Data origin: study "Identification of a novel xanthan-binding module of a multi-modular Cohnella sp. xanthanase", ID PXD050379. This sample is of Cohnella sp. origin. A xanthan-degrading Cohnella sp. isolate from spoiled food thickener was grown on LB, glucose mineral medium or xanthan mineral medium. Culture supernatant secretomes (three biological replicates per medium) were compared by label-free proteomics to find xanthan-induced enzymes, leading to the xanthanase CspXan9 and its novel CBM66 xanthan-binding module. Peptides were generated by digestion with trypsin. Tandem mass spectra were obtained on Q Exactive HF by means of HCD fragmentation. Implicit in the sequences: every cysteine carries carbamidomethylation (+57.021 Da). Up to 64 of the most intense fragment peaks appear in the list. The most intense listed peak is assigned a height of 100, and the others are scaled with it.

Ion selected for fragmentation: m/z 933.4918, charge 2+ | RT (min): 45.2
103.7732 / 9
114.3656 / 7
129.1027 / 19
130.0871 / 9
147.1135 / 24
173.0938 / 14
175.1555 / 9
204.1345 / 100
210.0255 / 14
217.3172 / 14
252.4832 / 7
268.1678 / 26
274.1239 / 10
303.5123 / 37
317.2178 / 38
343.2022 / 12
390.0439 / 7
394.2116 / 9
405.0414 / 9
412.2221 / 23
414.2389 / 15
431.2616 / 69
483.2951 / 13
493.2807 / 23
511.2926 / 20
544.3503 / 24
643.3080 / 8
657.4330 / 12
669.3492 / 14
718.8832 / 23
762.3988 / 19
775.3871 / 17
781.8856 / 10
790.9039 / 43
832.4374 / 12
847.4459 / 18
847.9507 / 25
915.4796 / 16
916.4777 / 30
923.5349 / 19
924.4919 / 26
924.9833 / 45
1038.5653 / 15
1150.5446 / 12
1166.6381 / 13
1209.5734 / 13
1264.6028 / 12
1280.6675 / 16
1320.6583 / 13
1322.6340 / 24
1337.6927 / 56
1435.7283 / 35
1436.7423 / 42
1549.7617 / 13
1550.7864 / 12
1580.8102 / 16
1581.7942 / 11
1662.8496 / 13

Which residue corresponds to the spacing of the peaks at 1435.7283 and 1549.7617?
The step is 114.0334; asparagine (N) has residue mass 114.0429 and matches it.

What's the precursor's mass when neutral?
1864.969 Da, i.e. (m/z − 1.00728) × 2.

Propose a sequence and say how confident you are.
ATIGSVGNQDHELINIGK
Match probability: 99%

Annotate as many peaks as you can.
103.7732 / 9 [?]
114.3656 / 7 [?]
129.1027 / 19 [y1-H2O]
130.0871 / 9 [y1-NH3]
147.1135 / 24 [y1]
173.0938 / 14 [b2]
175.1555 / 9 [?]
204.1345 / 100 [y2]
210.0255 / 14 [?]
217.3172 / 14 [?]
252.4832 / 7 [?]
268.1678 / 26 [b3-H2O]
274.1239 / 10 [?]
303.5123 / 37 [?]
317.2178 / 38 [y3]
343.2022 / 12 [b4]
390.0439 / 7 [?]
394.2116 / 9 [?]
405.0414 / 9 [?]
412.2221 / 23 [b5-H2O]
414.2389 / 15 [y4-NH3]
431.2616 / 69 [y4]
483.2951 / 13 [?]
493.2807 / 23 [int HELI]
511.2926 / 20 [b6-H2O]
544.3503 / 24 [y5]
643.3080 / 8 [?]
657.4330 / 12 [y6]
669.3492 / 14 [y12^2]
718.8832 / 23 [y13^2]
762.3988 / 19 [y14^2]
775.3871 / 17 [b15^2]
781.8856 / 10 [y15-H2O^2]
790.9039 / 43 [y15^2]
832.4374 / 12 [?]
847.4459 / 18 [y16^2]
847.9507 / 25 [y16^2+i]
915.4796 / 16 [?]
916.4777 / 30 [?]
923.5349 / 19 [y8]
924.4919 / 26 [p-H2O^2]
924.9833 / 45 [p-NH3^2]
1038.5653 / 15 [y9]
1150.5446 / 12 [?]
1166.6381 / 13 [y10]
1209.5734 / 13 [b12]
1264.6028 / 12 [?]
1280.6675 / 16 [y11]
1320.6583 / 13 [y12-NH3]
1322.6340 / 24 [b13]
1337.6927 / 56 [y12]
1435.7283 / 35 [b14]
1436.7423 / 42 [y13]
1549.7617 / 13 [b15]
1550.7864 / 12 [?]
1580.8102 / 16 [y15]
1581.7942 / 11 [?]
1662.8496 / 13 [b16]

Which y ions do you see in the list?
y1, y2, y3, y4, y5, y6, y8, y9, y10, y11, y12, y13, y14, y15 and y16.

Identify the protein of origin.
Large ribosomal subunit protein uL2 (rplB, A0ABT6T984, Cohnella hashimotonis), residues 190 to 207.